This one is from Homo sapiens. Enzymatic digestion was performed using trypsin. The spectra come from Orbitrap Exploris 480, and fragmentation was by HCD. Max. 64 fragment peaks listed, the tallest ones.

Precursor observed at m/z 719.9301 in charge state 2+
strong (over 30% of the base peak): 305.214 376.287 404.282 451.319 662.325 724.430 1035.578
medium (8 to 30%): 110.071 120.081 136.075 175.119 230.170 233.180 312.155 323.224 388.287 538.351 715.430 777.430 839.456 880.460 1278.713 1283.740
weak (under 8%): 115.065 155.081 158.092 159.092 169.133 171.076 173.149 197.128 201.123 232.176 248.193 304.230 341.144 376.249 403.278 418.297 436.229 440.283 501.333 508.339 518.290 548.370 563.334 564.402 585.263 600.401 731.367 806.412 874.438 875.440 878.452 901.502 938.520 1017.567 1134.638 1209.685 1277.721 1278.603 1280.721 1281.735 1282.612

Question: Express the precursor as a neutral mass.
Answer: Taking the proton mass 1.00728 off the m/z and then multiplying by 2 gives 1437.846 Da.

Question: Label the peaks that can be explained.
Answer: {"159.092": "imm W", "169.133": "PV-CO internal", "197.128": "PV internal", "305.214": "whole tag", "312.155": "PVD internal", "376.287": "a1", "404.282": "b1", "451.319": "y1", "501.333": "b2", "518.290": "y6 2+", "538.351": "y2", "585.263": "PVDWS internal", "600.401": "b3", "715.430": "b4", "724.430": "y3", "839.456": "y4", "901.502": "b5", "938.520": "y5", "1017.567": "y6-H2O", "1035.578": "y6"}

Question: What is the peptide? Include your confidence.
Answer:
1. (+304.21)-VPVDWSK(+304.21) - almost certain, 99%